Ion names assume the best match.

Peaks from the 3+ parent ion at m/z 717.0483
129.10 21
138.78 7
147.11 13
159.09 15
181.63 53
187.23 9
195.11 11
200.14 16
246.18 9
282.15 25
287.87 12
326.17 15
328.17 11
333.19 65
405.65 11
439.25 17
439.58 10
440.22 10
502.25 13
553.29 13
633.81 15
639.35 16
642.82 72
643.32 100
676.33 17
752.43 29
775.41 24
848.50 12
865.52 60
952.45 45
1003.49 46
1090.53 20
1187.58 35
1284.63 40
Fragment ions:
m/z 147.11: y1 +K
m/z 333.19: y2 +W
m/z 676.33: y5 +LDD
m/z 775.41: y6 +V
m/z 1003.49: y8 +PM
m/z 502.25: y8++
m/z 1090.53: y9 +S
m/z 1187.58: y10 +P
m/z 1284.63: y11 +P
m/z 642.82: y11++
m/z 200.14: b2 +AK
m/z 639.35: b6
m/z 752.43: b7 +L
m/z 865.52: b8 +L
m/z 129.10: y1-H2O
m/z 633.81: y11-H2O++
m/z 848.50: b8-NH3
m/z 195.11: int. PP
m/z 282.15: int. PPS
m/z 326.17: int. PLD
m/z 328.17: int. PMV
m/z 439.25: int. PLDL
m/z 440.22: int. NPLD
m/z 159.09: imm W
m/z 643.32: y11++ iso1
Candidate peptides:
* AKNPLDLLPPSPMVLDDWK, probability 99%
PTMs: none; Formula: C99H157N23O28S; Monoisotopic mass: 2148.1289 Da; Precursor error: -2.7 ppm; Explained intensity: 81%; Bond coverage: 11 of 18; Measured neutral mass: 2148.123 Da; Order taken from the database: A1-K2, N3-D6, P12-M13, L15-D17

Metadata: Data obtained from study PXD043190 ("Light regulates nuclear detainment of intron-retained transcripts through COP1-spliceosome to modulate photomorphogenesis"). The material is from Arabidopsis thaliana. Experimental condition: genotype: DCS3 overexpression (HA tag); treatment: immunoprecipitation bait DCS3 (HA tag). The sample was digested using trypsin. Fragmentation was carried out by HCD, with Orbitrap Fusion as the instrument.